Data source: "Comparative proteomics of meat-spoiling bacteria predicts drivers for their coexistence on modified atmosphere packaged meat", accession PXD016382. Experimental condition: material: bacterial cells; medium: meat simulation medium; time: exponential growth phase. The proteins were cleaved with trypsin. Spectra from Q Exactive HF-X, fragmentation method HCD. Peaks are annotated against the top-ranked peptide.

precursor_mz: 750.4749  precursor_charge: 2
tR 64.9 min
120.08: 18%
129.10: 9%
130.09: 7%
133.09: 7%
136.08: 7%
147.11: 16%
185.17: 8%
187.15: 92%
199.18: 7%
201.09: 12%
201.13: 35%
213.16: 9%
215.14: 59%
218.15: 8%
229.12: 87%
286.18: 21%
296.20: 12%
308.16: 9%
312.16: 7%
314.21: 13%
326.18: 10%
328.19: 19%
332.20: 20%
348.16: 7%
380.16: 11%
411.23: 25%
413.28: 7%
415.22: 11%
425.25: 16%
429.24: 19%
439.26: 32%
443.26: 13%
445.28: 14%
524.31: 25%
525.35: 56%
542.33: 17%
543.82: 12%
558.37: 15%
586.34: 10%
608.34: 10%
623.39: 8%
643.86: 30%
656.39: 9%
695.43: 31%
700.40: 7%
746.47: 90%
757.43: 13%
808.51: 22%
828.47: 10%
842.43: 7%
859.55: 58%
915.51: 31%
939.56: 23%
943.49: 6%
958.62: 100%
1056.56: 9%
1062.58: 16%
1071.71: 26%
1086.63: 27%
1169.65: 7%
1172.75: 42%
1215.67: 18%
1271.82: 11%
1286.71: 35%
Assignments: 746.47 y6; 859.55 y7 +L; 958.62 y8 +V; 1071.71 y9 +I; 1172.75 y10 +T; 1271.82 y11 +V; 229.12 b2 +VE; 328.19 b3 +V; 429.24 b4 +T; 542.33 b5 +I; 411.23 b4-H2O; 524.31 b5-H2O; 623.39 b6-H2O; 201.13 a2; 296.20 int(VTI-H2O); 314.21 int(VTI); 413.28 int(VTIV); 443.26 int(EVTI); 136.08 Imm-Y
Peptide candidates:
1. VEVTIVLPYVVLR - firm
Monoisotopic mass: 1498.9123 Da
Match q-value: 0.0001
Observed mass: 1498.935 Da
Residues the ladder does not order: V1-E2, P8-R13